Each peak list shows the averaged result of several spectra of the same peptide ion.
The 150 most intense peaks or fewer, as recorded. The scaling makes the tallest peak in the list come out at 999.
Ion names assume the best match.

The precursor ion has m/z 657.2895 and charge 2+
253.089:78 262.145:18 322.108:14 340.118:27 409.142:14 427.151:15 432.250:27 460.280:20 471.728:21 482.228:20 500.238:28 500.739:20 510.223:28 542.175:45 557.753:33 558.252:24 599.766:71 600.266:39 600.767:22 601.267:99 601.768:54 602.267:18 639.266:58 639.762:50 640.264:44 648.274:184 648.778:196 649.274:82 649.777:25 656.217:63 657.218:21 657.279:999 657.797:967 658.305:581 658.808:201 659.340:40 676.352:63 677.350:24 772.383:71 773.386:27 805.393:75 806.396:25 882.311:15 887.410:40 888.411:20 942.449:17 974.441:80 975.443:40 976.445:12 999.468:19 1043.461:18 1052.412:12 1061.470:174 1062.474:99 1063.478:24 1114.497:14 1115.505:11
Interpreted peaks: b2 (253.089), y2 (262.145), b3-H2O (322.108), b3 (340.118), b4-H2O (409.142), b4 (427.151), y4 (432.250), b5 (542.175), y11++ (599.766), y11++ M+1 (600.266), y11++ M+2 (600.767), parent-H2O++ (648.274), parent-H2O++ M+1 (648.778), parent-H2O++ M+2 (649.274), parent-H2O++ M+3 (649.777), parent++ (657.279), y7 (772.383), y7 M+1 (773.386), b8 (882.311), y8 (887.410), y8 M+1 (888.411), y9 (974.441), y9 M+1 (975.443), y9 M+2 (976.445), y10-H2O (1043.461), b10 (1052.412), y10 (1061.470), y10 M+1 (1062.474), y10 M+2 (1063.478)
Top hit: DHSSDNPEGLSR [0.99]
Molecular formula: C51H80N18O23
Monoisotopic mass: 1312.5644 Da
Bond coverage: 7 of 11

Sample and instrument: Derived from Zea mays. Fragmentation mode: CID.